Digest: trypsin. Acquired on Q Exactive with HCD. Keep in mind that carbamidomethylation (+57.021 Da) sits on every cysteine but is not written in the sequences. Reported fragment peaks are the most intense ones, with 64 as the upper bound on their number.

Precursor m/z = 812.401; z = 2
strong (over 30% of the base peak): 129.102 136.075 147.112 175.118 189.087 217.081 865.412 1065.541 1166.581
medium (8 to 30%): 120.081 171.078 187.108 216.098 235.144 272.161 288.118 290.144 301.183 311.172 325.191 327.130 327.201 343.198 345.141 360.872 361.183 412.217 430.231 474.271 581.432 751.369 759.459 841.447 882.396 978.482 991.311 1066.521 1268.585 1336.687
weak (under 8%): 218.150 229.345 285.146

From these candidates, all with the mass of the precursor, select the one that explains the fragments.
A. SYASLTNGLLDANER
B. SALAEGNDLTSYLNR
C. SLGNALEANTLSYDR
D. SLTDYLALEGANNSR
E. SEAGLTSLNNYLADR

SEAGLTSLNNYLADR (E). Matched b and y ions stand at 1 for A, 3 for B, 2 for C, 1 for D and 13 for E.

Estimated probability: 0.99
Explained peaks: imm Y = 136.075; y1 = 175.118; a2 = 189.087; b2 = 217.081; int(GLT) = 272.161; b3 = 288.118; y2 = 290.144; b4-H2O = 327.130; int(AGLT) = 343.198; b4 = 345.141; y3 = 361.183; y4 = 474.271; y6 = 751.369; y7 = 865.412; y8 = 978.482; y9 = 1065.541; y10 = 1166.581; y12 = 1336.687